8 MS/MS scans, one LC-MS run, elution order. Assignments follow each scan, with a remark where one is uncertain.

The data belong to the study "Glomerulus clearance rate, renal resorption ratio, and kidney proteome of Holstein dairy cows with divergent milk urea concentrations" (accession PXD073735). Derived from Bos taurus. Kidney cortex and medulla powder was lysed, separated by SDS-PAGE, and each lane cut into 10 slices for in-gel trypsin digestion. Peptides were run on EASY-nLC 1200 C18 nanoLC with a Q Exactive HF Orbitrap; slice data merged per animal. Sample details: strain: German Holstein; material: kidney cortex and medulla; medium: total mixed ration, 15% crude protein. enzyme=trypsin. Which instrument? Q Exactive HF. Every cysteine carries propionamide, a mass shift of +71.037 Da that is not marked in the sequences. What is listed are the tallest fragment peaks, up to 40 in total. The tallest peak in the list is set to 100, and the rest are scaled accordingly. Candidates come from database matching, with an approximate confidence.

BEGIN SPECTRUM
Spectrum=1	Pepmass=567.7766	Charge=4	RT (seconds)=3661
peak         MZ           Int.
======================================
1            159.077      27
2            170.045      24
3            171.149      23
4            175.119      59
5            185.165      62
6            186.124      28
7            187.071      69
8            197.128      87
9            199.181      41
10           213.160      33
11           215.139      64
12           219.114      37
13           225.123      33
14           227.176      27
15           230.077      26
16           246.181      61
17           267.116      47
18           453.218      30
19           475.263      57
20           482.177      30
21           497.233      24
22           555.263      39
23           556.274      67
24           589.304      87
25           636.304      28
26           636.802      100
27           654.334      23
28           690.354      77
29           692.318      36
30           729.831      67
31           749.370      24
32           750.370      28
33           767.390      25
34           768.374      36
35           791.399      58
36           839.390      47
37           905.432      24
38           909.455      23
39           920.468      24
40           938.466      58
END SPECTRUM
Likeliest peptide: IVNDNPYGN(+0.98)GTAIFTTNGATAR (85%)
Modifications: deamidation on N9 | Mass error: -2.0 ppm | Intensity explained: 37% | Neutral mass: 2267.077 Da
Explained peaks: [(175.119, "y1"), (185.165, "a2"), (213.160, "b2"), (230.077, "internal-GN(+0.98)G"), (475.263, "y5"), (556.274, "b5"), (589.304, "y6"), (636.304, "b6-NH3"), (690.354, "y7"), (791.399, "y8"), (905.432, "y18-NH3++"), (920.468, "y9-H2O"), (938.466, "y9")]

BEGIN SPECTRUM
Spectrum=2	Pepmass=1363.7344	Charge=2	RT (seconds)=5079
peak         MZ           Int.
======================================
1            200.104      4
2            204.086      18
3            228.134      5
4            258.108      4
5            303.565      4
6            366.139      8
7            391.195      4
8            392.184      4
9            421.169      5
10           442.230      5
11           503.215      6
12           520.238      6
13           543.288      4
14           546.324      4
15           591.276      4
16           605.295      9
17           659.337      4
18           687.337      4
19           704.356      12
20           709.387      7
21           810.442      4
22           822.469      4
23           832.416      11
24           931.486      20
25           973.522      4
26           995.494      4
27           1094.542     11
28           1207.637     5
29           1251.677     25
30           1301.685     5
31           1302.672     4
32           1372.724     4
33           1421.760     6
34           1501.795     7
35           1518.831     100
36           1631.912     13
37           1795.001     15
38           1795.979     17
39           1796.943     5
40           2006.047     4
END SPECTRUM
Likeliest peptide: LAQEYVQVYIPGLPANFLYSLQAK at M+1 (99%)
Modifications: none | Intensity explained: 74% | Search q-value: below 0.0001 | Neutral mass: 2725.454 Da (M+1 peak)
Explained peaks: [(200.104, "internal-AQ"), (228.134, "internal-VQ"), (258.108, "internal-QE"), (391.195, "internal-YVQ"), (421.169, "internal-QEY"), (442.230, "b4"), (520.238, "internal-QEYV"), (543.288, "internal-PANFL"), (546.324, "y5"), (605.295, "b5"), (687.337, "b6-NH3"), (704.356, "b6"), (709.387, "y6"), (822.469, "y7"), (832.416, "b7"), (931.486, "b8"), (1094.542, "b9"), (1207.637, "b10"), (1251.677, "y11"), (1421.760, "y13"), (1501.795, "y14-NH3"), (1518.831, "y14"), (1631.912, "y15"), (1795.001, "y16")]

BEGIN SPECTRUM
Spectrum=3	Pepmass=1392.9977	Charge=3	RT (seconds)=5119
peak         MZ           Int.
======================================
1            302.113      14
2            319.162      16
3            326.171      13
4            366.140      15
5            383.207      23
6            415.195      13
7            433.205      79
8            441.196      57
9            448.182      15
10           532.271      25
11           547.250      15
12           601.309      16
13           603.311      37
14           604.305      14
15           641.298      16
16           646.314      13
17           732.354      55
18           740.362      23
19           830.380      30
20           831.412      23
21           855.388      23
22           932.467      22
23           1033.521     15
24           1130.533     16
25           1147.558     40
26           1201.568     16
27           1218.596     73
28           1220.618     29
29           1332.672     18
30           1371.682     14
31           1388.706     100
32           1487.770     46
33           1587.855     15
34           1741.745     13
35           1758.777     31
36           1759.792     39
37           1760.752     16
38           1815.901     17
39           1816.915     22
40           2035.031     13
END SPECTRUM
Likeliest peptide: WDLPEVDPETMQTSEPWVFAGGDVVGIANTTVEAVNDGK at M+3 (98%)
Modifications: none | Intensity explained: 82% | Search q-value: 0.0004 | Neutral mass: 4175.971 Da (M+3 peak)
Explained peaks: [(302.113, "b2"), (319.162, "y3"), (326.171, "internal-DLP"), (383.207, "internal-PWV"), (415.195, "b3"), (433.205, "y4"), (441.196, "internal-PEVD"), (532.271, "y5"), (601.309, "internal-PWVFA"), (603.311, "y6"), (641.298, "b5"), (732.354, "y7"), (740.362, "b6"), (831.412, "y8"), (855.388, "b7"), (932.467, "y9"), (1033.521, "y10"), (1130.533, "y11-NH3"), (1147.558, "y11"), (1201.568, "y12-NH3"), (1218.596, "y12"), (1371.682, "y14-NH3"), (1388.706, "y14"), (1487.770, "y15"), (1741.745, "b15-NH3"), (1758.777, "b15"), (1759.792, "b15 isotope"), (1815.901, "y19"), (1816.915, "y19 isotope")]

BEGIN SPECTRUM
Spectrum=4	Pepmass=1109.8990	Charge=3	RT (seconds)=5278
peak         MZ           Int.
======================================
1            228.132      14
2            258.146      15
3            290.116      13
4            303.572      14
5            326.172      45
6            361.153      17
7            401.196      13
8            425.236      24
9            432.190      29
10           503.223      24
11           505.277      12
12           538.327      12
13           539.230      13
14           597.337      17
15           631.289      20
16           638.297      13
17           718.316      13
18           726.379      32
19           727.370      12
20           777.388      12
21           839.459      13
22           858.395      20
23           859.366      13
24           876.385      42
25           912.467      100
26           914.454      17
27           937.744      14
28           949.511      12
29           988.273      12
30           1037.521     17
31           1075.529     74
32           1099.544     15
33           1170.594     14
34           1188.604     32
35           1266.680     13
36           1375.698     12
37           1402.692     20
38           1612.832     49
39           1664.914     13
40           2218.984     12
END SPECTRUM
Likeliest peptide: AAM(+15.99)AAAQSGTPGPVFVELPLDVLYPYFMVQK at M+1 (90%)
Modifications: oxidation on M3 | Intensity explained: 68% | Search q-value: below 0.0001 | Neutral mass: 3326.675 Da (M+1 peak)
Explained peaks: [(228.132, "internal-VQ"), (258.146, "y2-NH3"), (290.116, "b3"), (326.172, "internal-PLD"), (361.153, "b4"), (425.236, "internal-PLDV"), (432.190, "b5"), (503.223, "b6"), (505.277, "y4"), (539.230, "internal-PYFM"), (597.337, "internal-PGPVFV"), (631.289, "b7"), (638.297, "internal-PYFMV"), (718.316, "b8"), (859.366, "b10-NH3"), (876.385, "b10"), (912.467, "y7"), (1075.529, "y8"), (1188.604, "y9"), (1402.692, "y11"), (1612.832, "y13")]

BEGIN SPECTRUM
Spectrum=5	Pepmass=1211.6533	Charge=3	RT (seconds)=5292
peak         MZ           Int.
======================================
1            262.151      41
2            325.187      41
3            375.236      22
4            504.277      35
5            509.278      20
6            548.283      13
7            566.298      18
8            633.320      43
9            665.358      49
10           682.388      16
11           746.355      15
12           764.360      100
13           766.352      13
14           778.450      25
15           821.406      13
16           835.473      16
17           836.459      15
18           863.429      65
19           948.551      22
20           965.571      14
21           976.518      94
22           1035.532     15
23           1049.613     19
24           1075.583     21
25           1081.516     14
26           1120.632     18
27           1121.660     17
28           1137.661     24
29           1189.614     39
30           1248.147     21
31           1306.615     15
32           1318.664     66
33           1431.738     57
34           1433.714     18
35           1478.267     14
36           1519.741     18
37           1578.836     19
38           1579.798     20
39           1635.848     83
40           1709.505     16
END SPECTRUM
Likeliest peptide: QLGNLGVLGITAPVQYGGSGLGFLENVLVMEEISR at M+2 (85%)
Modifications: none | Intensity explained: 80% | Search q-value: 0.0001 | Neutral mass: 3631.938 Da (M+2 peak)
Explained peaks: [(262.151, "y2"), (325.187, "internal-PVQ"), (375.236, "y3"), (504.277, "y4"), (509.278, "b5-NH3"), (566.298, "b6-NH3"), (633.320, "y5"), (665.358, "b7-NH3"), (682.388, "b7"), (746.355, "y6-H2O"), (764.360, "y6"), (778.450, "b8-NH3"), (835.473, "b9-NH3"), (863.429, "y7"), (948.551, "b10-NH3"), (965.571, "b10"), (976.518, "y8"), (1075.583, "y9"), (1120.632, "b12-NH3"), (1137.661, "b12"), (1189.614, "y10"), (1318.664, "y11"), (1431.738, "y12"), (1578.836, "y13"), (1635.848, "y14")]

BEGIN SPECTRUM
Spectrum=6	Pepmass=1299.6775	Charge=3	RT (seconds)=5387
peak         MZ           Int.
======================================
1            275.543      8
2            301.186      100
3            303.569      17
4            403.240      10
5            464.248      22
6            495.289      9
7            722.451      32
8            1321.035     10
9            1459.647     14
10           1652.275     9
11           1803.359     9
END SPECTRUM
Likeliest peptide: KNPLGLVPVLETSLGQLIYESAITCEYLDEAYPGK at M+2 (60%)
Neutral mass: 3896.011 Da (M+2 peak)
Explained peaks: [(301.186, "y3"), (464.248, "y4"), (722.451, "b7"), (1459.647, "y12")]

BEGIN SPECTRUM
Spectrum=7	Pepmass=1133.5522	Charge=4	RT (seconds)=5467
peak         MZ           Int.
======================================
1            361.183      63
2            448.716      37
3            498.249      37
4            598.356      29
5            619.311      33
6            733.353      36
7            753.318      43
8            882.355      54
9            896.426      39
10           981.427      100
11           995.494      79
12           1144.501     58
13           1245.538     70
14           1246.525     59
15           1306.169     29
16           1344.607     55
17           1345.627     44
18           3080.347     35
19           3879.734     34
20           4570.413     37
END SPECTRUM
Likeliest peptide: RQEGYVYVLEFYGTNTLEVIHVSENMLVTYVENYDGER at M+2 (80%) / RQEGYVYVLEFYGTNTLEVIHVSEN(+0.98)MLVTYVENYDGER at M+1 (5%)
Neutral mass: 4530.180 Da (M+2 peak)
Explained peaks under the best match: [(361.183, "y3"), (448.716, "b7++"), (498.249, "b8++"), (619.311, "b10++"), (733.353, "b6"), (753.318, "y6"), (882.355, "y7"), (896.426, "b7"), (981.427, "y8"), (995.494, "b8"), (1144.501, "y9"), (1245.538, "y10"), (1306.169, "b22++"), (1344.607, "y11")]

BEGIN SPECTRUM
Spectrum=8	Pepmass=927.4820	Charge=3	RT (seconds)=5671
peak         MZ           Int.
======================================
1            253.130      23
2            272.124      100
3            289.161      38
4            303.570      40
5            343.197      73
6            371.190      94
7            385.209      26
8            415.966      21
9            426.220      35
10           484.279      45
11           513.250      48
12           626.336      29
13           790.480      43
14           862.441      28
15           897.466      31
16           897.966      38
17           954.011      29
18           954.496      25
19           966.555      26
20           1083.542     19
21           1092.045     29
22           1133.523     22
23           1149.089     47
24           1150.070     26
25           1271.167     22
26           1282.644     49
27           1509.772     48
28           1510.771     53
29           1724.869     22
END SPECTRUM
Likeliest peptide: GVDVIIEM(+15.99)LAN(+0.98)VNLSNDLNLLSHGGR (40%) / GVDVIIEM(+15.99)LANVNLSNDLNLLSHGGR at M+1 (25%) / GVDVIIEM(+15.99)LANVN(+0.98)LSNDLNLLSHGGR (25%)
Neutral mass: 2779.424 Da
Explained peaks under the best match: [(272.124, "b3"), (289.161, "y3"), (343.197, "a4"), (371.190, "b4"), (426.220, "y4"), (484.279, "b5"), (513.250, "y5"), (626.336, "y6"), (862.441, "y16++"), (897.966, "y17++"), (954.496, "y18++"), (966.555, "y9"), (1083.542, "y20-H2O++"), (1149.089, "y21++"), (1282.644, "y12"), (1509.772, "y14"), (1510.771, "y14 isotope")]